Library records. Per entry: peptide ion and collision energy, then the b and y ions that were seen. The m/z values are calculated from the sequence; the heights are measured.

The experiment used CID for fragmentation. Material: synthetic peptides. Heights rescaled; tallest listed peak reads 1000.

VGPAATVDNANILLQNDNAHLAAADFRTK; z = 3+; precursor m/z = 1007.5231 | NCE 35
(396.224 | 74) "b5"
(497.272 | 59) "b6"
(551.330 | 191) "y4"
(565.309 | 29) "y10++"
(596.340 | 29) "b7"
(657.849 | 118) "y12++"
(666.357 | 29) "y5"
(711.367 | 29) "b8"
(715.363 | 59) "y13++"
(737.394 | 44) "y6"
(772.384 | 103) "y14++"
(808.431 | 74) "y7"
(825.410 | 44) "b9"
(836.414 | 88) "y15++"
(879.468 | 103) "y8"
(892.956 | 118) "y16++"
(896.447 | 44) "b10"
(949.498 | 882) "y17++"
(992.552 | 59) "y9"
(1063.061 | 74) "y19++"
(1071.551 | 29) "b21++"
(1107.069 | 88) "b22++"
(1123.574 | 29) "b12"
(1129.611 | 15) "y10"
(1142.588 | 44) "b23++"
(1155.601 | 279) "y21++"
(1213.115 | 206) "y22++"
(1235.620 | 132) "b25++"
(1236.658 | 103) "b13"
(1313.173 | 926) "y24++"
(1314.691 | 1000) "y12"
(1348.691 | 338) "y25++"
(1349.742 | 427) "b14"
(1384.210 | 88) "y26++"
(1387.204 | 15) "b27++"
(1429.718 | 29) "y13"
(1432.736 | 15) "y27++"
(1477.801 | 15) "b15"

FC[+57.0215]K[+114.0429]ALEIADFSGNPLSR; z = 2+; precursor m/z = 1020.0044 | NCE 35
(308.106 | 10) "b2"
(472.288 | 330) "y4"
(532.262 | 20) "y10++"
(550.244 | 100) "b3"
(581.782 | 20) "b9++"
(586.331 | 70) "y5"
(621.281 | 110) "b4"
(643.352 | 310) "y6"
(698.832 | 20) "b11++"
(709.867 | 30) "y13++"
(730.384 | 480) "y7"
(734.365 | 240) "b5"
(863.408 | 230) "b6"
(866.455 | 190) "y15++"
(877.453 | 600) "y8"
(889.433 | 10) "b15++"
(932.949 | 10) "b16++"
(946.470 | 50) "y16++"
(976.492 | 500) "b7"
(992.480 | 560) "y9"
(1047.529 | 200) "b8"
(1063.517 | 1000) "y10"
(1162.556 | 220) "b9"
(1176.601 | 590) "y11"
(1305.643 | 490) "y12"
(1309.625 | 200) "b10"
(1396.657 | 120) "b11"
(1418.727 | 290) "y13"
(1453.678 | 40) "b12"
(1489.765 | 240) "y14"
(1567.721 | 170) "b13"
(1731.902 | 30) "y15"
(1777.858 | 40) "b15"
(1864.890 | 40) "b16"

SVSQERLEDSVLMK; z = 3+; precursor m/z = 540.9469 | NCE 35
(187.108 | 40) "b2"
(465.238 | 20) "b8++"
(467.749 | 10) "y8++"
(522.751 | 70) "b9++"
(531.241 | 30) "b5"
(610.321 | 30) "y10++"
(674.350 | 20) "y11++"
(692.365 | 20) "y6"
(717.867 | 1000) "y12++"

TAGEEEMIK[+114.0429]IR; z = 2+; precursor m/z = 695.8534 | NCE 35
(230.114 | 20) "b3"
(288.203 | 220) "y2"
(359.156 | 70) "b4"
(387.736 | 10) "y5++"
(452.258 | 30) "y6++"
(488.199 | 60) "b5"
(516.779 | 50) "y7++"
(530.341 | 1000) "y3"
(581.300 | 70) "y8++"
(608.798 | 10) "b10++"
(609.811 | 510) "y9++"
(617.241 | 90) "b6"
(643.425 | 540) "y4"
(645.330 | 100) "y10++"
(748.282 | 130) "b7"
(774.465 | 440) "y5"
(861.366 | 220) "b8"
(903.508 | 410) "y6"
(1032.551 | 360) "y7"
(1103.504 | 150) "b9"
(1161.593 | 40) "y8"
(1216.588 | 150) "b10"
(1218.615 | 120) "y9"

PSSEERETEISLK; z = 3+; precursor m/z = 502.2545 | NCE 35
(185.092 | 40) "b2"
(347.229 | 20) "y3"
(401.167 | 60) "b4"
(408.180 | 20) "b7++"
(458.704 | 20) "b8++"
(460.313 | 60) "y4"
(488.277 | 60) "y8++"
(523.225 | 50) "b9++"
(530.209 | 10) "b5"
(552.798 | 320) "y9++"
(579.767 | 40) "b10++"
(589.356 | 10) "y5"
(617.320 | 40) "y10++"
(623.283 | 30) "b11++"
(660.836 | 680) "y11++"
(679.825 | 20) "b12++"
(686.310 | 50) "b6"
(704.352 | 1000) "y12++"
(819.446 | 10) "y7"